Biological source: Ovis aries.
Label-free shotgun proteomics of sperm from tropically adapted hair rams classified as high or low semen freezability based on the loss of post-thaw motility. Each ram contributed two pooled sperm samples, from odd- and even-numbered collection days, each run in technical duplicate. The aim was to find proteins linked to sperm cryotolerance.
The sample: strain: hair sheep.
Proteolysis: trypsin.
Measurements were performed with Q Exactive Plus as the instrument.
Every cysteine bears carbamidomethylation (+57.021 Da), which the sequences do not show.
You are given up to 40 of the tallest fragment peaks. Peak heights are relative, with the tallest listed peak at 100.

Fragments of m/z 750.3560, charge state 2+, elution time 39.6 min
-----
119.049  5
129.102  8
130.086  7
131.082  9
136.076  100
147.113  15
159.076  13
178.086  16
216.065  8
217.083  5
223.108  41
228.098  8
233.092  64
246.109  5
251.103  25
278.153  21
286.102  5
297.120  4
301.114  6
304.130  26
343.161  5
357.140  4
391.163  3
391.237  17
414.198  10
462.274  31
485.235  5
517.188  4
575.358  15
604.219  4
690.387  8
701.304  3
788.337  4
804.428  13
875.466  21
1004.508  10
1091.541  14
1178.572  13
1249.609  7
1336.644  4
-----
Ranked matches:
#1 YSASSEANDIALMK [very high, 99%]
Modified residues: none
Chemical formula: C63H102N16O24S
Calculated monoisotopic mass: 1498.6974 Da
Bond coverage: 13 of 13
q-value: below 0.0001
Neutral mass: 1498.697 Da
Assigned peaks: {"136.076": "Imm-Y", "233.092": "b2-H2O", "223.108": "a2", "462.274": "y4", "304.130": "b3-H2O", "251.103": "b2", "875.466": "y8", "278.153": "y2", "391.237": "y3", "147.113": "y1", "575.358": "y5", "1091.541": "y10", "159.076": "int(SA)", "1178.572": "y11", "804.428": "y7", "1004.508": "y9", "414.198": "int(ANDI)", "131.082": "int(SA-CO)", "228.098": "int(SAS-H2O)", "690.387": "y6", "129.102": "y1-H2O", "1249.609": "y12", "130.086": "y1-NH3", "301.114": "int(AND)", "246.109": "int(SAS)", "217.083": "int(SE)", "343.161": "int(NDI)", "1336.644": "y13", "391.163": "b4-H2O"}